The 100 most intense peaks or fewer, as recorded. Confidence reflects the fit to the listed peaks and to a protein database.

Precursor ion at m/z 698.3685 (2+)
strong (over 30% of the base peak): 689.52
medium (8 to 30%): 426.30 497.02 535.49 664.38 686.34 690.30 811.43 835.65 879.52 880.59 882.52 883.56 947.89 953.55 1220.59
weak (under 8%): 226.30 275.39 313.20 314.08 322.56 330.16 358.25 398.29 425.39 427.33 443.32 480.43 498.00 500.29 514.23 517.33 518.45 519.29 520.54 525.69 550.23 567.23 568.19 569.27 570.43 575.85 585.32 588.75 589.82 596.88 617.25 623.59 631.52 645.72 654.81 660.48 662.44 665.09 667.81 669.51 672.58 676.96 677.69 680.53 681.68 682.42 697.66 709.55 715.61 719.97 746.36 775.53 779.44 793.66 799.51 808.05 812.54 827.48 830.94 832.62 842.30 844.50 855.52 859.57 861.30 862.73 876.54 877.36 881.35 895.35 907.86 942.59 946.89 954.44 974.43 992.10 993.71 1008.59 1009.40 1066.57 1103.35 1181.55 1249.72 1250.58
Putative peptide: QSNIAAFEFIQK, 99%
PTMs: none
Calculated mass: 1394.7194 Da
Precursor mass error: +2.2 ppm
Explained intensity: 45%
Observed mass: 1394.722 Da
Stretches of unproven order: Q1-N3, I10-K12
Annotated peaks: 313.20 is b(3)-NH3; 330.16 is b(3); 426.30 is b(4)-NH3; 427.33 is b(4)-NH3 M+1; 443.32 is b(4); 514.23 is b(5); 517.33 is y(4)-H2O; 535.49 is y(4); 567.23 is b(6)-H2O; 585.32 is b(6); 664.38 is y(5); 689.52 is p-H2O^2; 811.43 is y(6); 812.54 is y(6) M+1; 882.52 is y(7); 883.56 is y(7) M+1; 953.55 is y(8); 954.44 is y(8) M+1; 1008.59 is b(9); 1009.40 is b(9) M+1; 1066.57 is y(9)

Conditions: Species in the dataset: Bathymodiolus thermophilus and Bathymodiolus azoricus. Sample details: material: gill tissue. Cleaved with trypsin. Fragments were measured at unit resolution, so match them within 0.5 m/z.